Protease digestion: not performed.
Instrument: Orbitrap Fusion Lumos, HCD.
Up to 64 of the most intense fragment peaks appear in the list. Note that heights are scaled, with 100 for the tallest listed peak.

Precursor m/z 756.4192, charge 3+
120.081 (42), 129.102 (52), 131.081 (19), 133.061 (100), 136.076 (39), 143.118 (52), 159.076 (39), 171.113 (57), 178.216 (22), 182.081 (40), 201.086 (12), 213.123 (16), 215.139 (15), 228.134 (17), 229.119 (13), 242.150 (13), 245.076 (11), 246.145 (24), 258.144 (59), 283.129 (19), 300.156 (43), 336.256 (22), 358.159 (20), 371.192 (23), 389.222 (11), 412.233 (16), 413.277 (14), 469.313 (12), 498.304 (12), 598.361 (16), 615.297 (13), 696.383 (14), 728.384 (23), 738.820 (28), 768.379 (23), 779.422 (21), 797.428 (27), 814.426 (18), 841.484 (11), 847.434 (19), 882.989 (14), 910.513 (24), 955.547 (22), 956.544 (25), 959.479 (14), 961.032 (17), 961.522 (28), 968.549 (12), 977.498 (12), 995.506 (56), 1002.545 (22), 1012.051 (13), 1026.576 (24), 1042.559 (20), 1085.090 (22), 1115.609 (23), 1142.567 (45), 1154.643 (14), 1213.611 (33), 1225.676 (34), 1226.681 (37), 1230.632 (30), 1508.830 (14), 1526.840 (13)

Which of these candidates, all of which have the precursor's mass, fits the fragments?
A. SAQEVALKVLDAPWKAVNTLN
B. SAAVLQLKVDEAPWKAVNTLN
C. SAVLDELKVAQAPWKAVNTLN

The answer is C. b and y ions matched: 9 for A, 8 for B and 12 for C.

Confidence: 0.99
Fragment ions: y1 = 133.061 | b3 = 258.144 | b2 = 159.076 | b12 isotope = 1226.681 | b12 = 1225.676 | b9 isotope = 956.544 | b10 = 1026.576 | y2 = 246.145 | b7 = 728.384 | b9 = 955.547 | b19-18^2+ = 1002.545 | int(LDE) = 358.159 | y9 = 1042.559 | a2 = 131.081 | b18^2+ = 961.032 | y2-18 = 228.134 | int(PWK) = 412.233 | b11 = 1154.643 | y16-17^2+ = 882.989 | int(PWKAVN) = 696.383 | y2-17 = 229.119 | b6 = 615.297
Likely also present: GLEAFGGLKLEDTY, charge 2, m/z 756.88; its peaks: b2 = 171.113 | y1 = 182.081 | y2 = 283.129 | b3 = 300.156 | b4 = 371.192 | y6 = 768.379 | y9 = 995.506 | b11 = 1115.609 | y10 = 1142.567 | y11 = 1213.611 | b12 = 1230.632